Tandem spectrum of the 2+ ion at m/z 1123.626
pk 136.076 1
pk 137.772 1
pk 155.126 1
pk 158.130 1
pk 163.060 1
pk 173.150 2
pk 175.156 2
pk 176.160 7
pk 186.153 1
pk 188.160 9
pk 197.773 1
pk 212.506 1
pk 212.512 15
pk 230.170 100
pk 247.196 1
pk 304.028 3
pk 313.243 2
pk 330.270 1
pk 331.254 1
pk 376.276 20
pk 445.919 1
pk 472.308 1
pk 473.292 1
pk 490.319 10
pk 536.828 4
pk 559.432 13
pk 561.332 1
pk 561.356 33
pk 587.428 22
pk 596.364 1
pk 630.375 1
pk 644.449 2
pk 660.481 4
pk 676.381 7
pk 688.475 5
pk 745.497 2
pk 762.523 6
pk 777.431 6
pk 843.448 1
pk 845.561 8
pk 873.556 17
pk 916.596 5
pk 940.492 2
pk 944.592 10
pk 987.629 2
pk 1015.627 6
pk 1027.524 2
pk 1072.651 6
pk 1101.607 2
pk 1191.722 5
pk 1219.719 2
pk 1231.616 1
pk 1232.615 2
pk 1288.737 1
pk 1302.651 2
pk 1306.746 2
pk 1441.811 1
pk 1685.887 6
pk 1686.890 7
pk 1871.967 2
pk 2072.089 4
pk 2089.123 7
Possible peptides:
#1 [TMT6plex]-K[TMT6plex]TGQAAGFSYTDANK[TMT6plex] (99%)
Formula: C91[13C]12H163N22[15N]3O30
Theoretical neutral mass: 2245.2311 Da
Share of listed intensity explained: 80%
Bond coverage: 14 of 14
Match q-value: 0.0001
Source protein: Cytochrome c, somatic (Cycs, P62897)
Neutral mass: 2245.237 Da
Order not shown by the fragments: none
Peak annotations: 376.276 -> y1; 490.319 -> y2; 561.356 -> y3; 676.381 -> y4; 777.431 -> y5; 940.492 -> y6; 1027.524 -> y7; 1231.616 -> y9; 1302.651 -> y10; 587.428 -> b1; 688.475 -> b2; 745.497 -> b3; 873.556 -> b4; 944.592 -> b5; 1015.627 -> b6; 1072.651 -> b7; 536.828 -> b7++; 1219.719 -> b8; 1306.746 -> b9; 1685.887 -> b12; 843.448 -> b12++; 472.308 -> y2-H2O; 473.292 -> y2-NH3; 1288.737 -> b9-H2O; 559.432 -> a1; 660.481 -> a2; 845.561 -> a4; 916.596 -> a5; 987.629 -> a6; 1191.722 -> a8; 136.076 -> imm Y; 230.170 -> intact tag; 1232.615 -> y9 isotope; 1686.890 -> b12 isotope

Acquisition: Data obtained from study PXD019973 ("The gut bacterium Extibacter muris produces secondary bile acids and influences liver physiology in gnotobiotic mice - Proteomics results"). In terms of species, the sample is from Mus musculus. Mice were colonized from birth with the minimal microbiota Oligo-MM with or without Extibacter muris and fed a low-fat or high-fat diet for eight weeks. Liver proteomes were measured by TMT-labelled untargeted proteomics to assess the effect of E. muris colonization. Sample details: material: liver. Cleaved with trypsin. What were the spectra measured on? Q Exactive HF.